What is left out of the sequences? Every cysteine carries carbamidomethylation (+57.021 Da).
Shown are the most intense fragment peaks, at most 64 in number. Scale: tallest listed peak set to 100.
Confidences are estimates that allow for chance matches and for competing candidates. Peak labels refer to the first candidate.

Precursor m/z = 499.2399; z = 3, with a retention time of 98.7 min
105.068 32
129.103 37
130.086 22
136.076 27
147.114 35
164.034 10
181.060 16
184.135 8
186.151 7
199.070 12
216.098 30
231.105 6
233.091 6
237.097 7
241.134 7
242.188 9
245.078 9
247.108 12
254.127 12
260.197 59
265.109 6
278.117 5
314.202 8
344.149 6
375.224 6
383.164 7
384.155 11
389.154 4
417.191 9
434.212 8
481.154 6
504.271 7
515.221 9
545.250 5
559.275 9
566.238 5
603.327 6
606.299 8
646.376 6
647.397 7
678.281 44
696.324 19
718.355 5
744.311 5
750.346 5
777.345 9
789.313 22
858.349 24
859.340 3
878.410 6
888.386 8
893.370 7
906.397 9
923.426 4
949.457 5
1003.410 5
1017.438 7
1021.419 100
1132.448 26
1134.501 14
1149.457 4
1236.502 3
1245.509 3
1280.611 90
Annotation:
129.103 y1-H2O
130.086 y1-NH3
136.076 imm Y
147.114 y1
199.070 b2-NH3
216.098 b2
242.188 y2-H2O
260.197 y2
375.224 y3
434.212 int(YNR)
504.271 y4
515.221 int(NRED)
559.275 y9^2+
603.327 y5
696.324 y11-NH3^2+
718.355 y6
893.370 b7
1236.502 b10
1280.611 y10
Candidates, best first: {"SQYNREDVEDLK": "very strong"}
PTMs: none; Formula: C62H98N18O25; Matched intensity: 43%; Backbone bonds with an ion: 8 of 11; Order not shown by the fragments: S1-Q2, N4-E6

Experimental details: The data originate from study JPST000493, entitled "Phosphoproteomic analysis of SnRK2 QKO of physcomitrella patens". Sample conditions: organism: Physcomitrella patens. Proteins were cut into peptides with trypsin. The mass spectrometer used for acquisition was TripleTOF 5600.